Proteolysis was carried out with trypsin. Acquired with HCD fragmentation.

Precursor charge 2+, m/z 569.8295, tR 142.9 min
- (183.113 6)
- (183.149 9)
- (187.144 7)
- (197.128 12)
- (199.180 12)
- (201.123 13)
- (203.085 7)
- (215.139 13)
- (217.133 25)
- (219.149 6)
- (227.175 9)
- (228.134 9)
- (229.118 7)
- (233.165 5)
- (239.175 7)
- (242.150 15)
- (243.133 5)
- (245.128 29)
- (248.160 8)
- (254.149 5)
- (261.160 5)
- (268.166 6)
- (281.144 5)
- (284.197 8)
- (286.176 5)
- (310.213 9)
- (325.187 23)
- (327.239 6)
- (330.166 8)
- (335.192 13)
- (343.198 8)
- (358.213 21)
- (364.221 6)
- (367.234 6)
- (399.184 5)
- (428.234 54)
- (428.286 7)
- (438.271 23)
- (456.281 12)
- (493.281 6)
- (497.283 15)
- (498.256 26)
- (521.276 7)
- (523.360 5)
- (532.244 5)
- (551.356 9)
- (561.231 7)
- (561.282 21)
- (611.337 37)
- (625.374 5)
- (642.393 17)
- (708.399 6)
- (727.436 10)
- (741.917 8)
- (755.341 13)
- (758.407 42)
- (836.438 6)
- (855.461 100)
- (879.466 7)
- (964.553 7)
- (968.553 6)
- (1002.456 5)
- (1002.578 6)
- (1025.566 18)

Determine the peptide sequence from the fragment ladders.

Precursor record: m/z 569.8295 | charge 2+ | neutral mass 1137.644 Da.

Take water plus a proton (19.018) as the start and read the y series from the C-terminus:
y2 248.160: +229.142 = a gap that may be K + T (this step gives no order)
y3 335.192: +87.032 = S
y4 498.256: +163.064 = Y
y5 611.337: +113.081 = L/I
y6 758.407: +147.070 = F
y7 855.461: +97.054 = P
y8 968.553: +113.092 = L/I
y9 1025.566: +57.013 = G
Last y ion to whole peptide (MH+): 113.09 = L/I

Partial sequence: LGLPFLYS[229.142]. Read L as L or I.

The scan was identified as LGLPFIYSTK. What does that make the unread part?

229.142 Da is TK, whose residues add up to 229.143.
The peptide's calculated mass is 1137.643 Da.

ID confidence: 0.99
What each peak is:
248.160  y(2)
268.166  internal GLP
284.197  b(3)
335.192  y(3)
358.213  internal LPF
428.234  y(7)^2+
498.256  y(4)
521.276  internal PFIY
611.337  y(5)
758.407  y(6)
855.461  y(7)
968.553  y(8)
1025.566  y(9)